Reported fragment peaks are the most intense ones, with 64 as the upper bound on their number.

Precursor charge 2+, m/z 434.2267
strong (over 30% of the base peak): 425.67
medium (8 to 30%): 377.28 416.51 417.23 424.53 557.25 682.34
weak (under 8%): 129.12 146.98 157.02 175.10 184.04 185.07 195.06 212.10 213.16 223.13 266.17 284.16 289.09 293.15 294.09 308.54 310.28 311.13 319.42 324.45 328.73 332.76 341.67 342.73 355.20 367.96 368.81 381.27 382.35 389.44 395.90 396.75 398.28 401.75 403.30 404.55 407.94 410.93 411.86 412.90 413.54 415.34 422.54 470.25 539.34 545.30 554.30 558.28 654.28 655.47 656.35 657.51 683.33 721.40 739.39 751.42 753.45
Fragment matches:
ion	m/z
y1 +K	146.98
y3 +WH	470.25
y4 +S	557.25
y5 +V	656.35
y6^2+ +P	377.28
b2 +NP	212.10
b3 +V	311.13
b4 +S	398.28
b6 +WH	721.40
y4-H2O	539.34
b2-NH3	195.06
b3-NH3	294.09
p-H2O^2+	425.67
y4 13C	558.28
y5 13C	657.51
Likeliest peptide: NPVSWHK [0.99]
Modifications: none; Formula: C40H58N12O10; Monoisotopic mass: 866.4399 Da; Intensity explained: 52%; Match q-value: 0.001; Protein match: Large ribosomal subunit protein eL14 (P55842); Protein positions: 135-141; Order not shown by the fragments: W5-H6

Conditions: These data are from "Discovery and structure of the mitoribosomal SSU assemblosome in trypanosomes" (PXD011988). The sample was sourced from Trypanosoma brucei brucei TREU927. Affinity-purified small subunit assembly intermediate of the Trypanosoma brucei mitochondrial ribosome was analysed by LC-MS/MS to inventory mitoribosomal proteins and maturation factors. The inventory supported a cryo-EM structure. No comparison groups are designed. Sample conditions: strain: TREU927; material: affinity-purified mitoribosomal small subunit assembly intermediate. The proteins were cleaved with trypsin. Which instrument? LTQ Orbitrap Elite. Low-resolution MS/MS; allow 0.5 m/z on fragment masses.